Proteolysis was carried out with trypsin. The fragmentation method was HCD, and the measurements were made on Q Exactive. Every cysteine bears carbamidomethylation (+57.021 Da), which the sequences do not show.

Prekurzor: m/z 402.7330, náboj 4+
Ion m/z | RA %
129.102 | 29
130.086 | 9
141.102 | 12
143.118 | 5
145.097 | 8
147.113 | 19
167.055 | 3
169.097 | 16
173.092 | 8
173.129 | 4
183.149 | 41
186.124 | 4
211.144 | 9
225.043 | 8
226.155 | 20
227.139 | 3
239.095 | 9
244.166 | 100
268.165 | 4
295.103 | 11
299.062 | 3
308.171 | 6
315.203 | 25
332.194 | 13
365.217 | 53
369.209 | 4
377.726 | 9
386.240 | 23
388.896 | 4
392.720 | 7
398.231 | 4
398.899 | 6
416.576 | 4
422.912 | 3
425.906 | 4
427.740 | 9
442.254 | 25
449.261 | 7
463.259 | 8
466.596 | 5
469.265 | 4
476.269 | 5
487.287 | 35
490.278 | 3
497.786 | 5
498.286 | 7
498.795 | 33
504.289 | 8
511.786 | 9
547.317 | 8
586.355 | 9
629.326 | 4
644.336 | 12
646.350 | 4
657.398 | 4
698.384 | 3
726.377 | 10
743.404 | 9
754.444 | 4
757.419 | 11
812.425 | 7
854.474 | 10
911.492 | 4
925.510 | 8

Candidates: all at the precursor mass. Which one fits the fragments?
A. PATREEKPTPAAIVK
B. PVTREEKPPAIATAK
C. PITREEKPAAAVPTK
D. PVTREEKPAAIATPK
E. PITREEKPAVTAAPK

E; PITREEKPAVTAAPK. The counts of b and y ions that match are 4 for A, 4 for B, 13 for C, 5 for D and 17 for E.

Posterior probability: 0.99
Matched peaks:
  129.102 y1-H2O+
  130.086 y1-NH3+
  141.102 PA-CO internal
  145.097 TA-CO internal
  147.113 y1+
  169.097 PA internal
  173.092 TA internal
  183.149 a2+
  211.144 b2+
  226.155 y2-H2O+
  227.139 y2-NH3+
  244.166 y2+
  268.165 PAV internal
  315.203 y3+
  377.726 y8++
  386.240 y4+
  398.231 p-H2O++++
  427.740 b7++
  466.596 y13+++
  476.269 b8++
  487.287 y5+
  497.786 y10-NH3++
  504.289 y14+++
  511.786 b9++
  586.355 y6+
  657.398 y7+
  698.384 a6+
  726.377 b6+
  754.444 y8+
  854.474 b7+